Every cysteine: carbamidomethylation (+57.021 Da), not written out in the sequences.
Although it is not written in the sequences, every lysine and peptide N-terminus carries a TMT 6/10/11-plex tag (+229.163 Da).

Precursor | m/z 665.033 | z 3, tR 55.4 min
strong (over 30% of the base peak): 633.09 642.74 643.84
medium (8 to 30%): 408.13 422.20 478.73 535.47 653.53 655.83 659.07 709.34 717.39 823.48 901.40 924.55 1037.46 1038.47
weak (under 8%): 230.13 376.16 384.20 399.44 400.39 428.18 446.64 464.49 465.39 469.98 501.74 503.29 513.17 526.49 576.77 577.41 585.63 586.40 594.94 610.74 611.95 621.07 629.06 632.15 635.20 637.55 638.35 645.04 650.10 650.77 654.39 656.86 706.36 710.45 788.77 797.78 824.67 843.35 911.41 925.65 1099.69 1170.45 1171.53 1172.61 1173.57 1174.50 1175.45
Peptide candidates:
1. GTM[Oxidation]GNHLLTNPVLQPR 99%
Modifications: oxidation on M3
Monoisotopic mass: 1992.0778 Da
Explained intensity: 39%
Precursor neutral mass: 1992.077 Da
Order taken from the database: G1-N5, P11-V12, L13-R16
Interpreted peaks:
* 513.17 = y4
* 709.34 = y6
* 823.48 = y7
* 924.55 = y8
* 1037.46 = y9
* 706.36 = b5
* 843.35 = b6
* 422.20 = b6²⁺
* 478.73 = b7²⁺
* 535.47 = b8²⁺
* 1170.45 = b9
* 642.74 = b10²⁺
* 901.40 = b15-NH3²⁺ or b15-H2O²⁺
* 659.07 = precursor-H2O³⁺
* 710.45 = y6 isotope
* 824.67 = y7 isotope
* 925.65 = y8 isotope
* 1038.47 = y9 isotope

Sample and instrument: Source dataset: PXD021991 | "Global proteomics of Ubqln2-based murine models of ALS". Species listed for the study: Homo sapiens and Mus musculus. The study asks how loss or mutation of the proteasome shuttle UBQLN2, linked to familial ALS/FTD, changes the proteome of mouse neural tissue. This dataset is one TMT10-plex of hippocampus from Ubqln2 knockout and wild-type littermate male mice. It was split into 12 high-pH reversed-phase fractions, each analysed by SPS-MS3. The sample: material: hippocampus; tmt channels: Ubqln2 knockout and wild type littermates mixed; method: TMT10-plex SPS-MS3, Orbitrap Fusion; fraction: 2. Digested with trypsin. The method of fragmentation was CID. Fragment m/z values are accurate only to about 0.5.